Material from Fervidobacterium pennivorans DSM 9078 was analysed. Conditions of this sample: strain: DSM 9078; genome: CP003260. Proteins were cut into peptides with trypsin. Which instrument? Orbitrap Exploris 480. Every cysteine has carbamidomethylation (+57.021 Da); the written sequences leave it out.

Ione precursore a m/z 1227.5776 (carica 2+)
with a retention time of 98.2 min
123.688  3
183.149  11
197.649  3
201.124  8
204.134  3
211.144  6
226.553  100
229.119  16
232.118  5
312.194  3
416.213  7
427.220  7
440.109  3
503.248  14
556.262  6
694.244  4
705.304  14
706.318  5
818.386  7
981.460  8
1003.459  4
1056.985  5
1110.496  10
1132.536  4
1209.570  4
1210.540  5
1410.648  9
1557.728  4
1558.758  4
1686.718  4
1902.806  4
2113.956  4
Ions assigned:
ion	m/z
y2+	204.13
y4+	416.21
y5+	503.25
y7+	705.30
y8+	818.39
y9+	981.46
y10+	1110.50
y11+	1209.57
y13+	1410.65
y14+	1557.73
y15+	1686.72
y17+	1902.81
y19++	1056.99
b2+	229.12
a2+	201.12
int. IP-CO	183.15
int. IP	211.14
int. PIT	312.19
int. PITD	427.22
int. PITDE	556.26
Top candidate: DIIPITDEFSNVEYISDSPDGK
Probability: 99%
Elemental formula: C108H164N24O41
Calculated mass: 2453.1486 Da
Error: -3.2 ppm
Intensity explained: 51%
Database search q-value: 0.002
Protein match: Dipeptidyl aminopeptidase/acylaminoacyl peptidase (Ferpe_1527, H9UDK2)
Position in protein: 195-216
Specificity: one end was not made by the enzyme
Stretches of unproven order: D1-I2, P4-I5, T6-D7, S10-N11, S16-D17, P19-D20, G21-K22